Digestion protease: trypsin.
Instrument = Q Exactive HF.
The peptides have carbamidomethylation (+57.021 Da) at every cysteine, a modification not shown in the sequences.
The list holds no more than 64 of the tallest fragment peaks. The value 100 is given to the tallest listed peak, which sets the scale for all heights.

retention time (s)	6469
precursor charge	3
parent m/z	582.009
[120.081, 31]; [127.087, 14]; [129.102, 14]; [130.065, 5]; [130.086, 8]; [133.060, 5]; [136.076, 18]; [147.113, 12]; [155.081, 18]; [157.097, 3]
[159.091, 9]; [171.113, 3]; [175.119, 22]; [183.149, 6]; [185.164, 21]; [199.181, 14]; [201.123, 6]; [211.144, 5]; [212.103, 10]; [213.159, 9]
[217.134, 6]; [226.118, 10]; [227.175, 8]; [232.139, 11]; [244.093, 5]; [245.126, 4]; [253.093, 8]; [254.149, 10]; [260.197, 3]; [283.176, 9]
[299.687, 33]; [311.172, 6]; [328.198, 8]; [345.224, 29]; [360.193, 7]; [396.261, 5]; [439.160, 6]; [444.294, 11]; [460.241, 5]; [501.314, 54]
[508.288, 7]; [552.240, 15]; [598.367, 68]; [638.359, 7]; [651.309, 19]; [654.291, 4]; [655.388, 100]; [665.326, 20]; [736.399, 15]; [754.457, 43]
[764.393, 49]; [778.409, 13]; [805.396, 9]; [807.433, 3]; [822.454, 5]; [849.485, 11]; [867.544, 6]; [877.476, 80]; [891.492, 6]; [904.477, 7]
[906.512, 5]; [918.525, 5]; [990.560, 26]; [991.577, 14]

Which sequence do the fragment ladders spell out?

The neutral mass of the precursor (m/z 582.009, 3+) is 1743.005 Da.

y series, read from the C-terminus, starting from water plus a proton (19.018):
y1 175.119: +156.101 = R
y2 232.139: +57.020 = G
y3 345.224: +113.085 = L/I
y4 444.294: +99.070 = V
y5 501.314: +57.020 = G
y6 598.367: +97.053 = P
y7 655.388: +57.021 = G
y8 754.457: +99.069 = V
y9 867.544: +113.087 = L/I
Delta mass, final y ion to intact peptide (MH+): 876.47 = a gap, left open

b ladder as read from the N-terminus, with a proton (1.007) as the base:
b2 213.159: +212.152 = perhaps L/I + V (order unknown)
b(n) 651.309: +438.150 = a gap, left open
b(n) 764.393: +113.084 = L/I
b(n) 877.476: +113.083 = L/I
b(n) 990.560: +113.084 = L/I

Sequence with mass gaps: (212.152 Da)(438.150 Da)LLLVGPGVLGR. Mass does not tell L from I, so L stands for either.

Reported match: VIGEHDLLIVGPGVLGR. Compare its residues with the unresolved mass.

212.152 Da is VI, whose residues add up to 212.152.
438.150 Da is GEHD, whose residues add up to 438.150.
Its calculated mass is 1743.004 Da, and the precursor gives 1743.005.

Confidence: 99%
Identified fragments: {"internal GP-28": 127.09, "internal VG-28": 129.10, "internal GP": 155.08, "internal VG": 157.10, "internal IG": 171.11, "y1": 175.12, "a2": 185.16, "internal LL-28": 199.18, "internal GPG": 212.10, "b2": 213.16, "internal LL": 227.18, "y2": 232.14, "internal HD": 253.09, "internal VGP": 254.15, "y6^2+": 299.69, "internal VGPG": 311.17, "y7^2+": 328.20, "y3": 345.22, "internal GEHD": 439.16, "y4": 444.29, "y5": 501.31, "y6": 598.37, "y7-17": 638.36, "b6": 651.31, "y7": 655.39, "a7": 736.40, "y8": 754.46, "b7": 764.39, "a8": 849.49, "y9": 867.54, "b8": 877.48, "b9": 990.56}